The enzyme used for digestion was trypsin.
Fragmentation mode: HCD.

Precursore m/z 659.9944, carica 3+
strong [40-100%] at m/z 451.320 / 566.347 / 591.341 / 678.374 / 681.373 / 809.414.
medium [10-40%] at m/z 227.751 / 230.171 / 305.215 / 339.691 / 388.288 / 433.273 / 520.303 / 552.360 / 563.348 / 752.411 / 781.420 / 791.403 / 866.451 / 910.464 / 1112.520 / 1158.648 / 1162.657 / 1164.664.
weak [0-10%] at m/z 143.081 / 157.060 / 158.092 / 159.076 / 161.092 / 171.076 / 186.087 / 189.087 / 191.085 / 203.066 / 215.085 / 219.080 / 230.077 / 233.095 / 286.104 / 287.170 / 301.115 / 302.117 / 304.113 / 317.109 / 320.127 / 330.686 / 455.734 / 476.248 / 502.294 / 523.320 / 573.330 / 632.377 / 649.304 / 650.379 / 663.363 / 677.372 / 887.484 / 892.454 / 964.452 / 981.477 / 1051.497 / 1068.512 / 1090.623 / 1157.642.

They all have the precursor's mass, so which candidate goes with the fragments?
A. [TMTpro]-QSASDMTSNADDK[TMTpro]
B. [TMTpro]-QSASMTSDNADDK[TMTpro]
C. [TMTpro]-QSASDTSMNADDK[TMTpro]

B
b and y ions that find a matching peak: 10 for A, 14 for B and 11 for C.

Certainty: near certain, 99%
Interpreted peaks:
  451.320 y1
  566.347 y2
  681.373 y3
  752.411 y4
  866.451 y5
  981.477 y6
  1068.512 y7
  433.273 b1
  520.303 b2
  591.341 b3
  678.374 b4
  809.414 b5
  910.464 b6
  1112.520 b8
  663.363 y3-H2O
  964.452 y6-NH3
  502.294 b2-H2O
  573.330 b3-H2O
  791.403 b5-H2O
  892.454 b6-H2O
  563.348 a3
  650.379 a4
  781.420 a5
  158.092 int. NA-CO
  159.076 int. SA
  161.092 int. TS-CO
  171.076 int. TS-H2O
  186.087 int. NA
  189.087 int. TS
  191.085 int. SM-CO
  203.066 int. SD
  215.085 int. MT-H2O
  219.080 int. SM
  230.077 int. DN
  233.095 int. MT
  286.104 int. TSD-H2O
  301.115 int. DNA
  302.117 int. SMT-H2O
  304.113 int. TSD
  317.109 int. SDN
  320.127 int. SMT
  305.215 tag ion